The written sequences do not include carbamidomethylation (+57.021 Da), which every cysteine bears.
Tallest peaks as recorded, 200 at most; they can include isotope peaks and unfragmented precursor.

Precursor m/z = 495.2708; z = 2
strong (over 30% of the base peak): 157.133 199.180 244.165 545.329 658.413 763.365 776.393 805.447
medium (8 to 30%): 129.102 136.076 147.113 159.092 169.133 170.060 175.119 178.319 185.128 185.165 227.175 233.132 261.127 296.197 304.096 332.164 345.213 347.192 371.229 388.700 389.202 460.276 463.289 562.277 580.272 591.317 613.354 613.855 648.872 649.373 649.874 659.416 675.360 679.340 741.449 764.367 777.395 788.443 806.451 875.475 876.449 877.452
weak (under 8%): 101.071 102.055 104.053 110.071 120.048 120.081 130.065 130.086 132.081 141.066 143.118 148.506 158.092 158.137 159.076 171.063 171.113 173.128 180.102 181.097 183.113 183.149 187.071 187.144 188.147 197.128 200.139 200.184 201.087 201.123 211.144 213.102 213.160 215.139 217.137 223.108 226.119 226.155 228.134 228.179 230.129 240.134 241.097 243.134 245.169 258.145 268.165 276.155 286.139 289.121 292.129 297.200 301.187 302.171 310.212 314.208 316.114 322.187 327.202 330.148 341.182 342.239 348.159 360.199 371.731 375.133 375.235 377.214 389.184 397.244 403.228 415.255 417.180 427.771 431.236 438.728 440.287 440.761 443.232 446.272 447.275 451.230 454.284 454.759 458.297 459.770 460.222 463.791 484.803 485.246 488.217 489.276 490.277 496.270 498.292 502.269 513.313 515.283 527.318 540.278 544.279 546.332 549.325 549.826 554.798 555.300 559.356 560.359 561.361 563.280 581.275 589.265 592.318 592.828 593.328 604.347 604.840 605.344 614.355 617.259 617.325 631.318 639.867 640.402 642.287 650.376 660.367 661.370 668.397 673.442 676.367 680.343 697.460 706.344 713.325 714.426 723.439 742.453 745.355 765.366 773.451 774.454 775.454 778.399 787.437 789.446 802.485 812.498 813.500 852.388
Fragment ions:
y1 147.113
y2 276.155
y3 347.192
y4 460.276
y5 591.317
y6 706.344
y7 763.365
y8 876.449
y8²⁺ 438.728
b2 227.175
y1-H2O 129.102
y1-NH3 130.086
y2-H2O 258.145
y7-H2O 745.355
a2 199.180
LGD internal 286.139
GDM internal 304.096
LGDM internal 417.180
E immonium 102.055
M immonium 104.053
a2 isotope 200.184
b2 isotope 228.179
y5 isotope 592.318
y7 isotope 764.367
y7 2nd isotope 765.366
y8 isotope 877.452
Rank 1: LLGDMIAEK (strong, 90%); else LLGDMLAEK (very weak, 10%)
Mass alone cannot separate the I and L versions.
Modifications: none
Elemental formula: C43H76N10O14S
Calculated mass: 988.5263 Da
Precursor mass error: +0.7 ppm
Share of listed intensity explained: 25%
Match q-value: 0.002
Precursor neutral mass: 988.527 Da
Cleavage: one end was not made by the enzyme

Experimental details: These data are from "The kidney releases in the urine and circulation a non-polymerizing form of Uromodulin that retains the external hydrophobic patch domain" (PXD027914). The sample: organism: Homo sapiens; method: Orbitrap Fusion Lumos, trypsin digest, EThcD. Digestion enzyme: trypsin. Acquired with HCD fragmentation.